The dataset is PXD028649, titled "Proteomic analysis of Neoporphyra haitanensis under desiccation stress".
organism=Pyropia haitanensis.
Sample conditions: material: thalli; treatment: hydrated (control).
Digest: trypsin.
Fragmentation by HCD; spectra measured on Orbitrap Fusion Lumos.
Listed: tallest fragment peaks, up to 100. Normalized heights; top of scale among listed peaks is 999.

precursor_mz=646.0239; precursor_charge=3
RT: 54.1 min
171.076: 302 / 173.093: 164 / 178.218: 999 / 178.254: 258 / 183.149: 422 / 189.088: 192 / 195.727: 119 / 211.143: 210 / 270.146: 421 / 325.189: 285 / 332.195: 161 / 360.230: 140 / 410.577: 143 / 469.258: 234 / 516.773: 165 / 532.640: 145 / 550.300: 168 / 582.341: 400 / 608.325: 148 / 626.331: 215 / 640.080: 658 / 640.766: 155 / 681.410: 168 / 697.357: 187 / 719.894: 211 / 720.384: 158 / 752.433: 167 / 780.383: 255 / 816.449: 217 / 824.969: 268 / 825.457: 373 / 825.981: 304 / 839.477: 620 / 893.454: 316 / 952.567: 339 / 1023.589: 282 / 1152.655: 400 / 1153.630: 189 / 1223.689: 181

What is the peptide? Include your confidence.
#1 STVPINTAEAISAVLHGAGK	high, 99%

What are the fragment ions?
171.076 -> b2-H2O; 173.093 -> internal TA; 189.088 -> b2; 270.146 -> b3-H2O; 325.189 -> internal PIN; 332.195 -> y4; 469.258 -> y5; 582.341 -> y6; 681.410 -> y7; 719.894 -> y15^2; 816.449 -> y17-NH3^2; 824.969 -> y17^2; 839.477 -> y9; 952.567 -> y10; 1023.589 -> y11; 1152.655 -> y12; 1223.689 -> y13